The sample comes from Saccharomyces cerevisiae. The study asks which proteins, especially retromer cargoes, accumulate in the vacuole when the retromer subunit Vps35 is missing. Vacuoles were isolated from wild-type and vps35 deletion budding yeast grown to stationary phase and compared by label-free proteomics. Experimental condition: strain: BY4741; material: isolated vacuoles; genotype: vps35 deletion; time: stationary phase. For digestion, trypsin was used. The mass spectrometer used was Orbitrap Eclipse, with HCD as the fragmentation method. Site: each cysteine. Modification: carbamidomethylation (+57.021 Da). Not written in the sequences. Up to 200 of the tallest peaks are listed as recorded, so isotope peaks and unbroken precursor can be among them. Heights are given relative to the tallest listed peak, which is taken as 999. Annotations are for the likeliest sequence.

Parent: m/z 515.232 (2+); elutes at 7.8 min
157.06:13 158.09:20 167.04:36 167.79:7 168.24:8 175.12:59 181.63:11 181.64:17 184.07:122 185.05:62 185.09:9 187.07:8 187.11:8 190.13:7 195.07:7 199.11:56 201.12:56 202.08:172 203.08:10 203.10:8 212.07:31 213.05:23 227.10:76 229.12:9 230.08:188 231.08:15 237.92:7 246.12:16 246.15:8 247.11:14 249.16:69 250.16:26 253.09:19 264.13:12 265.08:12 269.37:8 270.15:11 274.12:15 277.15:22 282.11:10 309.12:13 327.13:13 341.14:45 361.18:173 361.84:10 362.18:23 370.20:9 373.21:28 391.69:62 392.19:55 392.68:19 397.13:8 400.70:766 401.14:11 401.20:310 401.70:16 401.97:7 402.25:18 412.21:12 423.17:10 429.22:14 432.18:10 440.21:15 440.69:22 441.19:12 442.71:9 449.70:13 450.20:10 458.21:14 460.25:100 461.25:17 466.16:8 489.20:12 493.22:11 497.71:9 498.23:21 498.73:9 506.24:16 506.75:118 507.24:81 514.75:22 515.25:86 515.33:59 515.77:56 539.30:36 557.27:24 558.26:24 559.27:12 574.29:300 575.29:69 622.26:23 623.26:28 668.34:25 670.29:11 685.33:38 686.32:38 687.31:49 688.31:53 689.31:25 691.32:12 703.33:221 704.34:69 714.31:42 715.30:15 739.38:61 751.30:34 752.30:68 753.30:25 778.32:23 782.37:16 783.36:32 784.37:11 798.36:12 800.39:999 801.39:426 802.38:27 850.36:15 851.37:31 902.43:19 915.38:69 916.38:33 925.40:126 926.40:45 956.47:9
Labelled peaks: 175.12 [y1 +R]; 361.18 [y3 +GE]; 460.25 [y4 +V]; 574.29 [y5 +N]; 703.33 [y6 +E]; 800.39 [y7 +P]; 400.70 [y7(2+)]; 458.21 [y8(2+) +D]; 230.08 [b2 +ND]; 327.13 [b3 +P]; 158.09 [y1-NH3]; 557.27 [y5-NH3]; 685.33 [y6-H2O]; 782.37 [y7-H2O]; 783.36 [y7-NH3]; 391.69 [y7-H2O(2+)]; 392.19 [y7-NH3(2+)]; 449.70 [y8-NH3(2+)]; 212.07 [b2-H2O]; 213.05 [b2-NH3]; 309.12 [b3-H2O]; 202.08 [a2]; 199.11 [internal PE-CO]; 227.10 [internal PE]; 341.14 [internal PEN]; 440.21 [internal PENV]; 203.08 [a2 iso1]; 231.08 [b2 iso1]; 362.18 [y3 iso1]; 401.20 [y7(2+) iso1]; 401.70 [y7(2+) iso2]; 450.20 [y8-NH3(2+) iso1]; 461.25 [y4 iso1]; 575.29 [y5 iso1]; 704.34 [y6 iso1]; 784.37 [y7-NH3 iso1]; 801.39 [y7 iso1]
Likeliest peptide: NDPENVGER
Confidence: 99%
PTMs: none
Elemental formula: C40H64N14O18
Calculated monoisotopic mass: 1028.4523 Da
Matched intensity: 66%
Protein match: Pleiotropic ABC efflux transporter of multiple drugs (PDR5, P33302)
Species: Saccharomyces cerevisiae
Precursor neutral mass: 1028.449 Da
Cleavage: one end was not made by the enzyme